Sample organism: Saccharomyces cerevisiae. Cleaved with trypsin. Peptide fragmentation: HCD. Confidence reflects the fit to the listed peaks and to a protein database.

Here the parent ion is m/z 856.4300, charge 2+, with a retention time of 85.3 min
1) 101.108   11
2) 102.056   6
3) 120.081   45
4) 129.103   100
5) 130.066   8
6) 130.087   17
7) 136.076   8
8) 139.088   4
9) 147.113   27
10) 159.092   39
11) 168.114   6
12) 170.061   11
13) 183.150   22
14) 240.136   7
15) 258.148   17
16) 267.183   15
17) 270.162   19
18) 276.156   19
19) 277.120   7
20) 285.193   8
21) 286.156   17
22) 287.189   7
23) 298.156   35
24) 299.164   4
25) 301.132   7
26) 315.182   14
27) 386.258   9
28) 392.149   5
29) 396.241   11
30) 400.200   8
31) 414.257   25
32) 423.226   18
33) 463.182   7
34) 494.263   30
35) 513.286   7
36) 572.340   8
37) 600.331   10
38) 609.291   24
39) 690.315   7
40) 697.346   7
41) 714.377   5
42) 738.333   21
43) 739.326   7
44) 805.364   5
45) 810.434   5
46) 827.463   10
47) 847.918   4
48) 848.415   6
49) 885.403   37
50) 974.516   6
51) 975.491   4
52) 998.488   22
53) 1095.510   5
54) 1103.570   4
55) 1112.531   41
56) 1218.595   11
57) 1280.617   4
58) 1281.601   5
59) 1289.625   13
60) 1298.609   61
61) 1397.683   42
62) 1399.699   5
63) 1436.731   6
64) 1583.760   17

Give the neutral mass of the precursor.
1710.845 Da, from (m/z − 1.00728) × 2.

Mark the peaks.
147.11 y1+; 276.16 y2+; 423.23 y3+; 494.26 y4+; 609.29 y5+; 738.33 y6+; 885.40 y7+; 998.49 y8+; 1112.53 y9+; 1298.61 y10+; 1397.68 y11+; 1583.76 y12+; 315.18 b2+; 600.33 b4+; 714.38 b5+; 827.46 b6+; 1103.57 b8+; 1218.60 b9+; 1289.63 b10+; 129.10 y1-H2O+; 130.09 y1-NH3+; 258.15 y2-H2O+; 1095.51 y9-NH3+; 298.16 b2-NH3+; 396.24 b3-H2O+; 697.35 b5-NH3+; 810.43 b6-NH3+; 101.11 a1+; 287.19 a2+; 386.26 a3+; 572.34 a4+; 847.92 parent-NH3++; 277.12 FE internal; 286.16 WV internal; 301.13 WN internal; 392.15 FED internal; 400.20 VWN internal; 463.18 FEDA internal; 513.29 VWNL internal; 102.06 imm E; 120.08 imm F; 159.09 imm W; 848.42 parent-NH3++ 13C

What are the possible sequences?
#1 KWVWNLFEDAFEK - 99%

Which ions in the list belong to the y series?
y1, y2, y3, y4, y5, y6, y7, y8, y9, y10, y11 and y12.

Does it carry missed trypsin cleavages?
The chain stayed uncut after K1, which makes 1.

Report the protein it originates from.
2-oxoglutarate dehydrogenase, mitochondrial (KGD1, P20967), residues 555 to 567.

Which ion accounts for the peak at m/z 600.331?
m/z 600.331 = b4+; the first 4 residues (KWVW), charge 1+.